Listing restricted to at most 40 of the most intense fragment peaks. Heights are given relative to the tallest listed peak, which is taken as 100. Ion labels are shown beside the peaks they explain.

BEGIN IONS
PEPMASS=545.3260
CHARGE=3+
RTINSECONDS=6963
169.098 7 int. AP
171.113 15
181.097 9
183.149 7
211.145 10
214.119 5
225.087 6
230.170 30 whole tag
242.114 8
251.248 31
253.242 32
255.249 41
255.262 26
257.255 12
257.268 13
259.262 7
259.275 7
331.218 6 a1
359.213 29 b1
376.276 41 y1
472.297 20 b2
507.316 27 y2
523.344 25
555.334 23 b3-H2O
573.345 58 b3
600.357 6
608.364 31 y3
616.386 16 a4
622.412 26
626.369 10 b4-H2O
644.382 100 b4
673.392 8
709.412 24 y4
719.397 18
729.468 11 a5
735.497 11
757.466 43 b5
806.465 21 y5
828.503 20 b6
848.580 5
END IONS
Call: (+229.16)-EITALAPTTMK(+229.16)
Certainty: 99%
Competing matches: -
Modifications: a TMT 6/10/11-plex tag on the N-terminus and a TMT 6/10/11-plex tag on K11
Formula: C67[13C]8H130N14[15N]2O21S
Calculated monoisotopic mass: 1632.9526 Da
Precursor mass error: +2.2 ppm
Share of listed intensity explained: 61%
Organism: Cyprinodon variegatus
Measured neutral mass: 1632.956 Da
Order not fixed by the main ion series: none

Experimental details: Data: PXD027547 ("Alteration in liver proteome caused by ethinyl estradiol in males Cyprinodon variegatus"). Source species: Cyprinodon variegatus. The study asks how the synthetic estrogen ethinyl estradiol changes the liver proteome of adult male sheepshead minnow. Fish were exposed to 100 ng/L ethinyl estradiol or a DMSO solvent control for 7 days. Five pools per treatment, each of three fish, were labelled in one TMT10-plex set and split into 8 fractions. Experimental condition: run type: fraction series; material: liver; sex: male; TMT mix: 5 ethinyl estradiol 100 ng/L pools and 5 solvent control (DMSO) pools; time: 7 days exposure. The peptides come from proteins digested with trypsin. Instrument | LTQ Orbitrap Elite.